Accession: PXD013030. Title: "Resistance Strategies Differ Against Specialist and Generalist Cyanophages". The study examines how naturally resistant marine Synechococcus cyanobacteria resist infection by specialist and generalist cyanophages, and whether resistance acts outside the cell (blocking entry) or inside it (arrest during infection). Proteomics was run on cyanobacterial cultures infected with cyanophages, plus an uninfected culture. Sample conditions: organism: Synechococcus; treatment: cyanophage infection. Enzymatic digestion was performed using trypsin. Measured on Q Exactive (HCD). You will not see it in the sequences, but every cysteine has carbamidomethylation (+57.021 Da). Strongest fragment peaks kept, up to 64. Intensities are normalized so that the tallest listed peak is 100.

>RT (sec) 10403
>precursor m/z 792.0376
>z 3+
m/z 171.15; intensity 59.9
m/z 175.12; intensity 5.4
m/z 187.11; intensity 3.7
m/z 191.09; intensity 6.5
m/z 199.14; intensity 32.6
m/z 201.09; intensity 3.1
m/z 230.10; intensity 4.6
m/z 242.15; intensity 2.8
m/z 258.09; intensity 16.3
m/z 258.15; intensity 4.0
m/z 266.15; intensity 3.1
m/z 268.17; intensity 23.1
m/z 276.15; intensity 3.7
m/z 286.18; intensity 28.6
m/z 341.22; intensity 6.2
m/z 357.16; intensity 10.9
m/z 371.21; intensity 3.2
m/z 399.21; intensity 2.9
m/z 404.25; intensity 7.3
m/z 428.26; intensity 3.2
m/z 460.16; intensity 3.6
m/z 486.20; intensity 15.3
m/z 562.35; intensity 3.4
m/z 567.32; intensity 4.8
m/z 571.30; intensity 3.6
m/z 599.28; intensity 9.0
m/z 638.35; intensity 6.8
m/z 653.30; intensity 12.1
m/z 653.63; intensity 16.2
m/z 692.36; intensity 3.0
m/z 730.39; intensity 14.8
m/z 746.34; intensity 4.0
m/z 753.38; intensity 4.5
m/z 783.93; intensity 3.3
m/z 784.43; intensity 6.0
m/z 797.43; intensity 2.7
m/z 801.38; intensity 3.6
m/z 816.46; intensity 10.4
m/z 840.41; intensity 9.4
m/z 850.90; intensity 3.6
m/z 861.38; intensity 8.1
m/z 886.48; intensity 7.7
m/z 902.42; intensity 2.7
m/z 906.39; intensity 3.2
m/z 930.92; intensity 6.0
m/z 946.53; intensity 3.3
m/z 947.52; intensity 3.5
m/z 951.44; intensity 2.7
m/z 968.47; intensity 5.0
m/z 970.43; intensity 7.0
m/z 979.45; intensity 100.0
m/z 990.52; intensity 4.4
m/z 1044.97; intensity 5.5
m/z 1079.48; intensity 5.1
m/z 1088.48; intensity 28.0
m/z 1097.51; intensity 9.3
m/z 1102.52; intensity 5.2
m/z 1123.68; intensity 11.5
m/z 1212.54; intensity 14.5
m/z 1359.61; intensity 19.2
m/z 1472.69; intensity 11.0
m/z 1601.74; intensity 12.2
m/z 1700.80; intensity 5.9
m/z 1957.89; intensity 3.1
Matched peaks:
ion	m/z
y2	276.15
y3	404.25
y4	567.32
y5	638.35
y6	753.38
y7	840.41
y8	968.47
y9	1097.51
y10	1212.54
y11	1359.61
y12	1472.69
y13	1601.74
y13^2	801.38
y14	1700.80
y14^2	850.90
y15^2	930.92
y16	1957.89
y16^2	979.45
y17^2	1044.97
y18^2	1088.48
b2	199.14
b3	286.18
y2-18	258.15
y8-17	951.44
y16-18^2	970.43
b3-18	268.17
b4-18	399.21
a2	171.15
internal VS	187.11
internal PC-28	230.10
internal PC	258.09
internal PCV	357.16
internal PCVE	486.20
internal PCVEL	599.28
Matches: {"VVSMPCVELFDEQSDAYKEK": "confident, 99%"}
Mods: only the fixed ones
Formula: C103H160N24O36S2
Monoisotopic mass: 2373.0868 Da
Error: +1.7 ppm
Backbone bonds with an ion: 17 of 19
Neutral mass: 2373.091 Da
Order taken from the database: E19-K20